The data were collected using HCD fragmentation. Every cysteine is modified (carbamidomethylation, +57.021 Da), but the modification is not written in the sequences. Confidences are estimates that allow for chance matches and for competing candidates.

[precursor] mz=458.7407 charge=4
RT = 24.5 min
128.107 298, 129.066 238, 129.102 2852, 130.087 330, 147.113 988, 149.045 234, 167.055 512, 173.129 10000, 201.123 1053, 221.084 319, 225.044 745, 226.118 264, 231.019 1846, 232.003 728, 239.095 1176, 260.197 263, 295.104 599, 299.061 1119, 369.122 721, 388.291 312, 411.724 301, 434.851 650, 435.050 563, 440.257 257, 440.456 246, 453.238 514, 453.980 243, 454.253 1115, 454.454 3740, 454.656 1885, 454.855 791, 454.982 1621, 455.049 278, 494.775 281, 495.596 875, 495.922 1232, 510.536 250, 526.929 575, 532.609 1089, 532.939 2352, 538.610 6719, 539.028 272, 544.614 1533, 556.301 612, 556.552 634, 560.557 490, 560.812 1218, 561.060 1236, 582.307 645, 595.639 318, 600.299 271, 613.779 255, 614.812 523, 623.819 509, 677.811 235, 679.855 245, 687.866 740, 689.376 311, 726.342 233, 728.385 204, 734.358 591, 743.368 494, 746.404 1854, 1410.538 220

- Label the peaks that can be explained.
  * 147.11 = y1
* 260.20 = y2
* 388.29 = y3
* 746.40 = y7
* 494.78 = y9++
* 623.82 = y11++
* 687.87 = y12++
* 544.61 = y14+++
* 582.31 = y15+++
* 201.12 = b2
* 129.10 = y1-H2O
* 130.09 = y1-NH3
* 614.81 = y11-H2O++
* 173.13 = a2

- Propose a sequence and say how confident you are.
  SIEQKEENKGGEDKLK
Confidence in the match: 99%

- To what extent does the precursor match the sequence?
  A theoretical m/z of 458.7404 puts the error at +0.7 ppm.

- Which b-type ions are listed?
  b2.

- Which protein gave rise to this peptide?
  14-3-3 protein epsilon (YWHAE, P62258), residues 65 to 80.